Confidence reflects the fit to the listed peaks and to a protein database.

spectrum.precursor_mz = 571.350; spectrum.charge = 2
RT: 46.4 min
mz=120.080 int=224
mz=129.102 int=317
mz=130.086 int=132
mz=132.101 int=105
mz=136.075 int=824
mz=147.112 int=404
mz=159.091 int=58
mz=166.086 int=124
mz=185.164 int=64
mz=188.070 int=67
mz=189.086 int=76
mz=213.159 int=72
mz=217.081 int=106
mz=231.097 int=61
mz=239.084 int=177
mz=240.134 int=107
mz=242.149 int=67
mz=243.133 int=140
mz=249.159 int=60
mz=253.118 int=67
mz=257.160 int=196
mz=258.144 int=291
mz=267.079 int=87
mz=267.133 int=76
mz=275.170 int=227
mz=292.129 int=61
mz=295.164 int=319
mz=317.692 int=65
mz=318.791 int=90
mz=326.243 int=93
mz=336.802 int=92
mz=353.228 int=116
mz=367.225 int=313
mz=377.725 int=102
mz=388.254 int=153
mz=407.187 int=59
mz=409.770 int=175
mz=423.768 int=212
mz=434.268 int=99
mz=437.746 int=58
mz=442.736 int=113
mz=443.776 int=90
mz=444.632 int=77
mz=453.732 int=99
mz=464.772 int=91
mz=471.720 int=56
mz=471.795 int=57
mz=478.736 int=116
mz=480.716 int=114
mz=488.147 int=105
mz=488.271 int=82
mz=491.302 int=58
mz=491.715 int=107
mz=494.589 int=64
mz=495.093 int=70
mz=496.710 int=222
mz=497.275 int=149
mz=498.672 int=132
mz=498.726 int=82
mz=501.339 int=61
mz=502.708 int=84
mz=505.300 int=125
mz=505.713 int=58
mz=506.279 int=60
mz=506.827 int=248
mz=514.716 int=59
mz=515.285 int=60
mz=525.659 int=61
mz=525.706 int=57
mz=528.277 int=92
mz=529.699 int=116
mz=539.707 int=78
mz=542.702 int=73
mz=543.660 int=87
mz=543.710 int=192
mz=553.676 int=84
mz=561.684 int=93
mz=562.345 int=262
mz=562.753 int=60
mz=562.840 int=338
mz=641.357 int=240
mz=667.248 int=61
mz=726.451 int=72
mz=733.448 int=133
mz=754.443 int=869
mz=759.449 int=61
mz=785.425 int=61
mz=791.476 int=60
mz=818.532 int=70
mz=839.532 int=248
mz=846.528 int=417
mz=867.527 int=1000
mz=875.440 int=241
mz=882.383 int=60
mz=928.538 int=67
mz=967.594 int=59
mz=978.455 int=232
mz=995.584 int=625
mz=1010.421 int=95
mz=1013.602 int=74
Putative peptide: ERLELLLQK 95%
PTMs: none; Formula: C51H92N14O15; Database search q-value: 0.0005; Measured neutral mass: 1140.685 Da
Annotation: 147.112 [y1], 275.170 [y2], 388.254 [y3], 501.339 [y4], 506.827 [y8 2+], 528.277 [b4], 641.357 [b5], 754.443 [b6], 377.725 [b6 2+], 867.527 [b7], 434.268 [b7 2+], 995.584 [b8], 129.102 [y1-H2O], 130.086 [y1-NH3], 257.160 [y2-H2O], 258.144 [y2-NH3], 726.451 [a6], 839.532 [a7], 967.594 [a8], 562.345 [p-H2O 2+], 562.840 [p-NH3 2+]

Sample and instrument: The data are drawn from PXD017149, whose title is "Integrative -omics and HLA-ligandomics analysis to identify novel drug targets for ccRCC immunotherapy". The biological source of the sample is Homo sapiens. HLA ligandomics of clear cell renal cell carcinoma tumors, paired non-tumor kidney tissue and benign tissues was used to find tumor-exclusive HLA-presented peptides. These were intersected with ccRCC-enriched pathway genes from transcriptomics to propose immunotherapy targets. Experimental condition: material: tumor tissue; clinical group: clear cell renal cell carcinoma; extract: HLA class I peptides (W6/32 immunoprecipitation). A protease was not used on the sample before the peptides were measured. The measurements used LTQ Orbitrap as the mass spectrometer and HCD for fragmentation.